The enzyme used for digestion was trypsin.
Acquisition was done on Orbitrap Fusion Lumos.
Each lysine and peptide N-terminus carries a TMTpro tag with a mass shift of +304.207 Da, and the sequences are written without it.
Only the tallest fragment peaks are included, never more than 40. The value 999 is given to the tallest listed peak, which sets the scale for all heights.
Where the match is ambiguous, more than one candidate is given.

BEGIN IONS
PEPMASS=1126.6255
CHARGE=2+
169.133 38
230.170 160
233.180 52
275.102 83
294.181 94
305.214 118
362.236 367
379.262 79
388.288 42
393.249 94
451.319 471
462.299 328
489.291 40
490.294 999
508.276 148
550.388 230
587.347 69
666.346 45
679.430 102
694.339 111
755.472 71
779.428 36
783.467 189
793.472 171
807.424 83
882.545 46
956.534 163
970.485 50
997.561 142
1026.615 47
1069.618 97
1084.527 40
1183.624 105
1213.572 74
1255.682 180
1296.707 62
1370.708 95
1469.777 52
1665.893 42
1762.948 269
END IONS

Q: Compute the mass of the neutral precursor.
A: M = (m/z − 1.00728) × 2 = 2251.236 Da.

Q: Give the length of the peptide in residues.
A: Residue count: 15.

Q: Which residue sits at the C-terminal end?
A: Lysine [K].

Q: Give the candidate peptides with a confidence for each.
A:
1. GQPPVVDGELYNEVK, 99%

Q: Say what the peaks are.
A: 490.294 [b2], 451.319 [y1], 362.236 [b1], 462.299 [a2], 1762.948 [y13], 550.388 [y2], 783.467 [b5], 1255.682 [y8], 793.472 [y4], 956.534 [y5], 508.276 [int(PPVVD)], 997.561 [b7], 305.214 [intact tag], 1183.624 [b9], 679.430 [y3], 1069.618 [y6], 1370.708 [y9], 294.181 [int(PPV)], 393.249 [int(PPVV)], 755.472 [a5], 587.347 [b3], 1296.707 [b10], 1469.777 [y10], 1665.893 [y12]

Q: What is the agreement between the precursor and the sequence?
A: That is an error of +0.8 ppm, since the calculated m/z is 1126.6245.

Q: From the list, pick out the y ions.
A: y1, y2, y3, y4, y5, y6, y8, y9, y10, y12 and y13.

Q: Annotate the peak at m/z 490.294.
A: You are looking at b2 at m/z 490.294, which corresponds to the first 2 residues (GQ), charge 1+.

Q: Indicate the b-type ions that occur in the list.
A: b1, b2, b3, b5, b7, b9 and b10.